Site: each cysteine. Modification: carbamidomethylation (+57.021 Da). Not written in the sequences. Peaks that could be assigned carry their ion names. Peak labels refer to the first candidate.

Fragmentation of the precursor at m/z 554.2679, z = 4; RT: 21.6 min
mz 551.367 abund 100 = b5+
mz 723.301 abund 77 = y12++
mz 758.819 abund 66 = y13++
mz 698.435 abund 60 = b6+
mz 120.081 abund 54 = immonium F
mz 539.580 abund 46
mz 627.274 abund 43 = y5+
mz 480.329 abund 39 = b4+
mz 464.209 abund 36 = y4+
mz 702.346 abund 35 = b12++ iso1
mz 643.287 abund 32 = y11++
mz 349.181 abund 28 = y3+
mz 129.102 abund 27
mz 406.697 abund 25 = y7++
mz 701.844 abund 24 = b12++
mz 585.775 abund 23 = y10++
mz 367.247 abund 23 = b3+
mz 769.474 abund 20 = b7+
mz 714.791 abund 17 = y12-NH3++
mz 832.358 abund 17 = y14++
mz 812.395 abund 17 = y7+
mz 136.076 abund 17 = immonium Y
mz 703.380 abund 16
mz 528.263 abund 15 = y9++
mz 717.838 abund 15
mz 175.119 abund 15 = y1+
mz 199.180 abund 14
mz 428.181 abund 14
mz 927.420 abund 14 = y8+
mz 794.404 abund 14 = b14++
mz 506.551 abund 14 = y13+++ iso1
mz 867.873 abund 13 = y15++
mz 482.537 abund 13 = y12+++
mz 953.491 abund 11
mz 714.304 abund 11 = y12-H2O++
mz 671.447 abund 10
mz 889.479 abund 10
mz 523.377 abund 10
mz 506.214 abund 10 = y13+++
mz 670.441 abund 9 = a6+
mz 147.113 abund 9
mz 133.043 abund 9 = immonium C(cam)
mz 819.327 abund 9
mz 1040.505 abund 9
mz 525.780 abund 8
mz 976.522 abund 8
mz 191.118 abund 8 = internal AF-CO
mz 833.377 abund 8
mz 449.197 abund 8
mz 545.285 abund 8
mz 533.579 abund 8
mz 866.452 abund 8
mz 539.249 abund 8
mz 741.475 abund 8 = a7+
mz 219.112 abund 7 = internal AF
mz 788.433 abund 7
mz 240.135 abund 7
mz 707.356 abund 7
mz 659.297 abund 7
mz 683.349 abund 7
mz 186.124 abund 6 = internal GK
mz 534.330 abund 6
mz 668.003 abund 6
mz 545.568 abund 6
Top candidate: RPLLAFACDDKDGKYDSSR, probability 0.99
Molecular formula: C94H148N28O32S
Calculated mass: 2213.0535 Da
Mass error: -5.0 ppm
Share of listed intensity explained: 74%
Backbone bonds with an ion: 14 of 18
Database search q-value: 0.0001
From protein: THO complex subunit 3 (THOC3, Q96J01)
Taxon: Homo sapiens
Neutral mass: 2213.042 Da
Order not fixed by the main ion series: R1-L3, G13-K14

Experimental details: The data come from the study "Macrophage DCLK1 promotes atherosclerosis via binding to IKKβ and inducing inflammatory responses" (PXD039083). Taxonomy: Homo sapiens. The study asks how macrophage DCLK1 promotes atherosclerosis. Proteins binding DCLK1 were identified by anti-Flag co-immunoprecipitation from 293T cells transfected with Flag-DCLK1, with IgG as negative control, followed by LC-MS/MS. Experimental condition: strain: HEK293T; material: cell lysate immunoprecipitate; genotype: Flag-DCLK1 overexpression; extract: co-immunoprecipitation. Enzymatic digestion was performed using trypsin. Fragment spectra were generated by HCD and measured on Q Exactive Plus.